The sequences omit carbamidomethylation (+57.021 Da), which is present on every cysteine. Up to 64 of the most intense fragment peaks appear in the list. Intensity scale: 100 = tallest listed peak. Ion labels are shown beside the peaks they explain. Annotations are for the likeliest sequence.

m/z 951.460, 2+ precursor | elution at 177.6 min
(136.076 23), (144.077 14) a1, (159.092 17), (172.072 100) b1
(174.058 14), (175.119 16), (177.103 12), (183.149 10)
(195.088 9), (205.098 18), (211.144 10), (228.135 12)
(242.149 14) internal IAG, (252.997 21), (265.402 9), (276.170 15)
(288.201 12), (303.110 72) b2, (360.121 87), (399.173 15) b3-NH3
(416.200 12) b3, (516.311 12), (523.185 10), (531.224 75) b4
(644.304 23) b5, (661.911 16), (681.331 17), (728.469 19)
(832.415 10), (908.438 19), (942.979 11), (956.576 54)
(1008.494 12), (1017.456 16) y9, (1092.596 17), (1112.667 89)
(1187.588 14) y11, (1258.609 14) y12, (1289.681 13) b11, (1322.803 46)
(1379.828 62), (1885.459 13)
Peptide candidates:
1. [Carbamyl]-QMLDIAGIFKEFEGFGG, strong
Mods: carbamylation on the N-terminus; Formula: C87H128N20O26S; Explained intensity: 36%; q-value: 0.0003; Source protein: 4-hydroxy-2-oxoglutarate aldolase, mitochondrial (NEMVEDRAFT_v1g82674, A7RIM3); Position in protein: 281-297; Protein's organism: Nematostella vectensis; Residues whose order the peaks leave open: G7-I8, F9-E11, F12-G17

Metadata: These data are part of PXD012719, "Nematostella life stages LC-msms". The material is from Nematostella vectensis. The study compares proteomes, especially toxin abundances, across life stages of the sea anemone Nematostella vectensis. Unfertilized eggs (4 replicates) were re-run separately from other stages to avoid carry-over of abundant adult toxins, and one adult female sample was re-run for comparability with the earlier dataset. Digestion was done with trypsin. Mass spectrometer Q Exactive, fragmentation HCD.